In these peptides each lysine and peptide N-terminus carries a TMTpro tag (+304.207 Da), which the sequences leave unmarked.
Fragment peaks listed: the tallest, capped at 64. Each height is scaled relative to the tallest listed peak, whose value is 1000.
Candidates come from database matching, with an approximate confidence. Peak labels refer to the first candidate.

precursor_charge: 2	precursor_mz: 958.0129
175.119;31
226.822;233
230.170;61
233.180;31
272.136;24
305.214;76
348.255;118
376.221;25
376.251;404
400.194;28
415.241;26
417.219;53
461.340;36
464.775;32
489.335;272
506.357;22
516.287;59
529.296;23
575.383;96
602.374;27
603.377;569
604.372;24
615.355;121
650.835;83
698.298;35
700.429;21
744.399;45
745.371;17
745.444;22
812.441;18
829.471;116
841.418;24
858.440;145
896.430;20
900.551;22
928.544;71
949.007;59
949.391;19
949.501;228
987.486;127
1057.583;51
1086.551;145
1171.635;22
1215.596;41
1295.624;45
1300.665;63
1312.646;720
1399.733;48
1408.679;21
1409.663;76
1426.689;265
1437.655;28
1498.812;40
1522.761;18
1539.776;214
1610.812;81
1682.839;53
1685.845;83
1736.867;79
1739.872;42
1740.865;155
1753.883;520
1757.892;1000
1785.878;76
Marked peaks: 175.12 = y1, 272.14 = y2-NH3, 305.21 = intact tag, 348.26 = a1, 376.25 = b1, 400.19 = y3-NH3, 417.22 = y3, 461.34 = a2, 489.34 = b2, 516.29 = y4, 575.38 = a3, 603.38 = b3, 615.36 = y5, 698.30 = int. PEVENE, 700.43 = b4, 744.40 = y6, 812.44 = b5-NH3, 829.47 = b5, 841.42 = y7-NH3, 858.44 = y7, 900.55 = a6, 928.54 = b6, 949.01 = precursor-H2O++, 949.50 = precursor-NH3++, 987.49 = y8, 1057.58 = b7, 1086.55 = y9, 1171.64 = b8, 1215.60 = y10, 1295.62 = y11-NH3, 1300.67 = b9, 1312.65 = y11, 1399.73 = b10, 1408.68 = y12-H2O, 1409.66 = y12-NH3, 1426.69 = y12, 1498.81 = b11, 1522.76 = y13-NH3, 1539.78 = y13
First choice: ALNPEVENEVVQNR [near certain, 99%]
Modifications: only the fixed ones
Molecular formula: C75[13C]7H136N22[15N]2O28
Monoisotopic mass: 1914.0131 Da
Precursor error: -1.0 ppm
Share of listed intensity explained: 62%
Bond coverage: 12 of 13
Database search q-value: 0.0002
From protein: Outer membrane protein beta-barrel domain-containing protein (Bd2370, Q6MKL8)
Precursor neutral mass: 1914.011 Da

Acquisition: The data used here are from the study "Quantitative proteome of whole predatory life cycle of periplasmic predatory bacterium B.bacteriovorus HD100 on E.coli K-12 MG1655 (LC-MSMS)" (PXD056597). Taxonomy: Bdellovibrio bacteriovorus HD100. The sample: strain: HD100 and K-12 MG1655; material: cell pellet; genotype: wild type; medium: Ca/HEPES buffer. Digest: trypsin. The mass spectrometer was Orbitrap Fusion Lumos.